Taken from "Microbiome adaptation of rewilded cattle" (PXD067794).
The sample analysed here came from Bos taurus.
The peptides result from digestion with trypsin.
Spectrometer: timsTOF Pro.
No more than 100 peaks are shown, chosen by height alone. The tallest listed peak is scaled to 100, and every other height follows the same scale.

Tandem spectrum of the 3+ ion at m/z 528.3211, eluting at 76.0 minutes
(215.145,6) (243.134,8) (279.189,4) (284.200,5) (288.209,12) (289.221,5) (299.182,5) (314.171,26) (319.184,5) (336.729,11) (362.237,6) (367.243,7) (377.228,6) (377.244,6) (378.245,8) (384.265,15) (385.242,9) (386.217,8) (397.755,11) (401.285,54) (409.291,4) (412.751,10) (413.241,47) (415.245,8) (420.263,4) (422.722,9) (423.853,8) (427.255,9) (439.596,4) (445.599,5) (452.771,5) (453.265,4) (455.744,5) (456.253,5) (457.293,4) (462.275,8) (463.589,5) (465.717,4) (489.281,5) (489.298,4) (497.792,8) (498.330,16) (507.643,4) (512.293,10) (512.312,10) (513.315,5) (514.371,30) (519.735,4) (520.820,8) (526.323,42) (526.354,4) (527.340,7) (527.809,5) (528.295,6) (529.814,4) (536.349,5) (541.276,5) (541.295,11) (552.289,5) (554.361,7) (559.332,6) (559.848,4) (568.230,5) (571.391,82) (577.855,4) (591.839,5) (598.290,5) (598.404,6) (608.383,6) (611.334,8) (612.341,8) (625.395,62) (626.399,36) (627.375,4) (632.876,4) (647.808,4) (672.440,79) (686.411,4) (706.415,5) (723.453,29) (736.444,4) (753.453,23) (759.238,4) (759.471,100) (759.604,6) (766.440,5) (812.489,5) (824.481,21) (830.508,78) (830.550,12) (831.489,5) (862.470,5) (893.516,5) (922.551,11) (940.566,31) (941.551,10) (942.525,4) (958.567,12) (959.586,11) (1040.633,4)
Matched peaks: [(401.285, "y3"), (514.371, "y4"), (571.391, "y5"), (672.440, "y6"), (336.729, "y6(2+)"), (759.471, "y7"), (830.508, "y8"), (958.567, "y9"), (284.200, "b3"), (413.241, "b4"), (526.323, "b5"), (625.395, "b6"), (753.453, "b7"), (824.481, "b8"), (384.265, "y3-NH3"), (554.361, "y5-NH3"), (812.489, "y8-H2O"), (940.566, "y9-H2O"), (941.551, "y9-NH3"), (893.516, "b9-H2O"), (385.242, "a4"), (498.330, "a5"), (243.134, "int(EL)"), (314.171, "int(LAE)"), (427.255, "int(LAEL)"), (626.399, "b6+i")]
Matches:
1) VLAELVQASTGLLIR | secure, 99%
Theoretical neutral mass: 1581.9454 Da; Precursor mass error: -2.5 ppm; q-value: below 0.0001; Taxon: Bos taurus; Residues the ladder does not order: V1-A3, L13-R15